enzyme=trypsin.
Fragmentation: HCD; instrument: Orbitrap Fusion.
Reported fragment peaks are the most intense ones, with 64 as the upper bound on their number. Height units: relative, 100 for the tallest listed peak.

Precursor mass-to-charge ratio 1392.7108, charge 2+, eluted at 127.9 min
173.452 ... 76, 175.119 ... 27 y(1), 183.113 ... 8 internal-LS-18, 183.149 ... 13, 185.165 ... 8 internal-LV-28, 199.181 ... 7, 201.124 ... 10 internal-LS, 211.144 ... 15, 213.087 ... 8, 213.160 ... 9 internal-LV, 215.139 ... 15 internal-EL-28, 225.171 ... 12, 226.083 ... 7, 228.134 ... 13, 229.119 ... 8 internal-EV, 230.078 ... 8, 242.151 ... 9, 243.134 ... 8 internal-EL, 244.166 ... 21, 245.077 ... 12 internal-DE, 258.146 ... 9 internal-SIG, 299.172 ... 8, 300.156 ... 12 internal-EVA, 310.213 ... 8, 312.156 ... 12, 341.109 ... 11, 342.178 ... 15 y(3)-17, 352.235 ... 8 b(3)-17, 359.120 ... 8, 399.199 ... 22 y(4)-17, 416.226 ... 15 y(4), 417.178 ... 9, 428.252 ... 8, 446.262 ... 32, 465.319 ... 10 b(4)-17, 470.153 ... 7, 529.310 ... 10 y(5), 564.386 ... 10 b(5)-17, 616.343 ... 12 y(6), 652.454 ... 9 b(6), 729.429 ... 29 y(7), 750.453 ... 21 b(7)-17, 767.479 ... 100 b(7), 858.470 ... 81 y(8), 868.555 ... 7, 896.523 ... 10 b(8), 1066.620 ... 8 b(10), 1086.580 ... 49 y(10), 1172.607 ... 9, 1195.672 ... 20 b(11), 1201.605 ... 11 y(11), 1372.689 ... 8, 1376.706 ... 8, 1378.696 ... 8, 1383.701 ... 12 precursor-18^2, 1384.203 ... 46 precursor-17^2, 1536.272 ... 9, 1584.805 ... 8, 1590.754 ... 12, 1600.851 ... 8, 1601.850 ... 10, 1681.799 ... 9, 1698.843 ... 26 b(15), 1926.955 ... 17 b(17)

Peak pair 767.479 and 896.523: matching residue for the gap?
A residue mass of 129.043, that of glutamate (E), matches the observed gap of 129.044.

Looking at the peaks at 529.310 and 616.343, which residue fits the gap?
They sit 87.033 apart, and that matches serine (S) (residue mass 87.032).

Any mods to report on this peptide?
No, none.

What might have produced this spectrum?
RLVLVADEVAEMQEDLDELSIGPSR - 99%

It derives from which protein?
Glycine--tRNA ligase beta subunit (glyS, D5RE08), residues 50 to 74.

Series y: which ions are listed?
y1, y4, y5, y6, y7, y8, y10 and y11.

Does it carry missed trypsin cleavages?
1, C-terminal to R1.